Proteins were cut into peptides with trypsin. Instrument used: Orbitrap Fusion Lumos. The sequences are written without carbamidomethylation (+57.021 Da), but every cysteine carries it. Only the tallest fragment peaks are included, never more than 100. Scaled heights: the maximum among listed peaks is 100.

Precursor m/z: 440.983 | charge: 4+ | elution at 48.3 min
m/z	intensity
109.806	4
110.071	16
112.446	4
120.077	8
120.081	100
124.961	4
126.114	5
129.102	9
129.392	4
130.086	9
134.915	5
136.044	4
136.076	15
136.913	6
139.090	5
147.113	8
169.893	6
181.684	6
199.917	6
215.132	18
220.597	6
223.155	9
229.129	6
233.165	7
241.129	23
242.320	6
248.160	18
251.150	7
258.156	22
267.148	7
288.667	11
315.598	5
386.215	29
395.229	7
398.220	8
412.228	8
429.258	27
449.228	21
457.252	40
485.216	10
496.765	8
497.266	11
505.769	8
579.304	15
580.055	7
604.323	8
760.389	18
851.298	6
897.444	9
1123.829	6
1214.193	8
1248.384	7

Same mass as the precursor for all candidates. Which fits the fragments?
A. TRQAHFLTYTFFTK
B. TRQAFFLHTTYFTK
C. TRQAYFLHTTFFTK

Option: B; peptide: TRQAFFLHTTYFTK.

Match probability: 99%
Annotated peaks: 147.11 = y1; 248.16 = y2; 395.23 = y3; 760.39 = y6; 897.44 = y7; 449.23 = y7^2; 505.77 = y8^2; 579.30 = y9^2; 258.16 = b2; 386.22 = b3; 457.25 = b4; 229.13 = b4^2; 604.32 = b5; 129.10 = y1-H2O; 130.09 = y1-NH3; 496.77 = y8-H2O^2; 241.13 = b2-NH3; 429.26 = a4; 223.16 = internal LH-CO; 251.15 = internal LH; 398.22 = internal FLH; 110.07 = imm H; 120.08 = imm F; 136.08 = imm Y